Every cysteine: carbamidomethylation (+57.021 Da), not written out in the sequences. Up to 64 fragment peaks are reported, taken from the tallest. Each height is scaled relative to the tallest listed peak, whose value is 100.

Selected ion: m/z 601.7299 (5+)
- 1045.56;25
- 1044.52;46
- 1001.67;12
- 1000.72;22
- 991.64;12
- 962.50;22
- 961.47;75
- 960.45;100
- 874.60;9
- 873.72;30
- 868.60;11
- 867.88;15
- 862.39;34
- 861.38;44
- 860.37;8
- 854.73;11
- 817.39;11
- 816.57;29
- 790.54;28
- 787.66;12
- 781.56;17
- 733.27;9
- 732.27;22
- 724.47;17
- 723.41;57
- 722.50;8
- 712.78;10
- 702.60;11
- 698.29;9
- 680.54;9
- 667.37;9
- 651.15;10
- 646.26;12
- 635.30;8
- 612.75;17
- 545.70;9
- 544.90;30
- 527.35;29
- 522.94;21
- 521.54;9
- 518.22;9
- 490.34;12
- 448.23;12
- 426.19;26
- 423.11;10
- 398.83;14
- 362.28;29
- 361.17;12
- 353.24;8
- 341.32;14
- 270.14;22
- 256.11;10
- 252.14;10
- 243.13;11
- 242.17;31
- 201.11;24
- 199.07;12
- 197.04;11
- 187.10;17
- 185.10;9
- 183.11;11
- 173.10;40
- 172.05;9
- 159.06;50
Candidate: VTSVGNPTIK(+8.01)PHSVPSHTLPSHPVTPSSK(+8.01)
Certainty: 99%
Chemical formula: C120[13C]12H214N34[15N]4O41 | Monoisotopic mass: 3003.6113 Da | Error: +0.6 ppm | Intensity explained: 36% | Bonds covered: 9 of 28 | From protein: Rho guanine nucleotide exchange factor 7 (ARHGEF7, Q14155) | Position in protein: 579-607 | Measured neutral mass: 3003.613 Da | Order not fixed by the main ion series: V1-T2, S3-K10, P11-V14, P15-L19, P20-S21, P23-V24, P26-S27, S28-K29
Fragment ions:
- 242.17: y2
- 426.19: y4
- 527.35: y5
- 723.41: y7
- 362.28: y7²⁺
- 860.37: y8
- 1044.52: y10
- 522.94: y10²⁺
- 790.54: y15²⁺
- 1000.72: y19²⁺
- 201.11: b2
- 183.11: b2-H2O
- 270.14: b3-H2O
- 173.10: a2
- 873.72: y25³⁺ or b17²⁺
- 724.47: y7 iso1
- 1045.56: y10 iso1

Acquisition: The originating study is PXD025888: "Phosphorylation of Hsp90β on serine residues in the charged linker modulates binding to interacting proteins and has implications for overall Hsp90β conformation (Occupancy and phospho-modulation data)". Organism: Homo sapiens. Which instrument? Orbitrap Fusion. The fragment scans are low resolution (about ±0.5 m/z).